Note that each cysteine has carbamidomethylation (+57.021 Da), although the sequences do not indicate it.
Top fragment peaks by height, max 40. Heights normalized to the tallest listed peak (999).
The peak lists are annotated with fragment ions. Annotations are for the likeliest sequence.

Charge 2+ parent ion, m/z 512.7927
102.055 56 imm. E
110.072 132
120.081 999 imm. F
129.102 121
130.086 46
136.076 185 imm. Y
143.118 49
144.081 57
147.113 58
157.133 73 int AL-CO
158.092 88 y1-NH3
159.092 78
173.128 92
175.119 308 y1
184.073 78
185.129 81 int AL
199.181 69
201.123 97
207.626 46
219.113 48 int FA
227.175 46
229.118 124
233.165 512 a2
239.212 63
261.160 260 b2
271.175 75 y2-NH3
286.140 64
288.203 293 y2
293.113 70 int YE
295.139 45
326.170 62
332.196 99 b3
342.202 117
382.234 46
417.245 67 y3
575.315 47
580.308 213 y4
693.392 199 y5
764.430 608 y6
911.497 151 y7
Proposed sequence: LFALYELR [firm]
Precursor error: -4.4 ppm
Species: Neurospora crassa
Residues whose order the peaks leave open: none

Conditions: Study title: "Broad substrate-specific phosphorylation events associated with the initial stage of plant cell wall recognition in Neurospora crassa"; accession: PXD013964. The biological source of the sample is Neurospora crassa. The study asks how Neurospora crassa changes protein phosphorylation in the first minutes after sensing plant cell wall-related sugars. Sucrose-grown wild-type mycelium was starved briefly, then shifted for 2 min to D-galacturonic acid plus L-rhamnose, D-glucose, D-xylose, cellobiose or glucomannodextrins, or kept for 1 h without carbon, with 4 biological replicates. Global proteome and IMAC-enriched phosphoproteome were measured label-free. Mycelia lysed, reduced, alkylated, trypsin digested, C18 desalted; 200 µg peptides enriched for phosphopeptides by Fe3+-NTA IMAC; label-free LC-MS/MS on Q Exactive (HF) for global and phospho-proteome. Sample details: strain: FGSC 2489; genotype: wild type; medium: Vogel's salts, pre-grown on 2% sucrose; treatment: glucomannodextrins; dose: 2 mM; time: 2 minute. Digestion enzyme: trypsin.